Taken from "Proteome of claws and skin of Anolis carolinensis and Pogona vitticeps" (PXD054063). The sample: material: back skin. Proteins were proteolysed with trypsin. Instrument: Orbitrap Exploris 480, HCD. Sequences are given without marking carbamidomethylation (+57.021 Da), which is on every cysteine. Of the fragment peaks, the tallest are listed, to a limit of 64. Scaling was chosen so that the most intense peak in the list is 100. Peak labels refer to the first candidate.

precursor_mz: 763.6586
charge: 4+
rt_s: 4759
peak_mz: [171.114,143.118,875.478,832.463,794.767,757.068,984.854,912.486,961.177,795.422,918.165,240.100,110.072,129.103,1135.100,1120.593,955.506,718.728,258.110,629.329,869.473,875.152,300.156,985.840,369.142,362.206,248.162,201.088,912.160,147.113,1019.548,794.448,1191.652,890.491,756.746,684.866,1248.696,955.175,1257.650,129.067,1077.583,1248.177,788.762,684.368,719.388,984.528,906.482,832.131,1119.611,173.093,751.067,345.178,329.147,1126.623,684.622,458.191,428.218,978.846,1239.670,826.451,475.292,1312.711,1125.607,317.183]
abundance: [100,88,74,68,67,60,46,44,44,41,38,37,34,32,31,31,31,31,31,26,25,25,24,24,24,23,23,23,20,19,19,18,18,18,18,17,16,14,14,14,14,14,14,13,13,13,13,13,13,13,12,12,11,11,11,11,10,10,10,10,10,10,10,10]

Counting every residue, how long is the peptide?
Its length is 27 residues.

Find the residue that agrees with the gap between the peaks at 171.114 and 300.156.
Measured gap 129.042 versus residue mass 129.043: a match to glutamate (E).

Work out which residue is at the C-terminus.
Lysine (K)

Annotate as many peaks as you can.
{"y1 +K": 147.113, "y2 +T": 248.162, "y3 +N": 362.206, "y4 +I": 475.292, "y8": 890.491, "y9 +Q[Deamidated]": 1019.548, "y10 +T": 1120.593, "y11 +H": 1257.650, "y11(2+)": 629.329, "y19(2+)": 1077.583, "y19(3+)": 718.728, "y20(2+) +D": 1135.100, "y20(3+)": 757.068, "y21(2+) +L": 1191.652, "y21(3+)": 794.767, "y22(2+) +L": 1248.177, "y22(3+)": 832.463, "y23(2+) +E": 1312.711, "y23(3+)": 875.478, "y24(3+) +Q": 918.165, "y25(3+) +E": 961.177, "y26(3+) +A": 984.854, "b2 +VA": 171.114, "b3 +E": 300.156, "b4 +Q": 428.218, "y1-18": 129.103, "y3-17": 345.178, "y3-17(2+)": 173.093, "y22-17(2+)": 1239.670, "a2": 143.118, "internal-AE": 201.088, "internal-EQ-18": 240.100, "internal-EQ": 258.110, "internal-AEQ": 329.147, "internal-AEQE": 458.191, "imm H": 110.072}

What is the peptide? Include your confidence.
- VAEQELLDASERVQLLHTQ[Deamidated]NTSLINTK, good
- VAEQELLDASERVQLLHTQN[Deamidated]TSLINTK, speculative
Same sequence; the site is what is uncertain.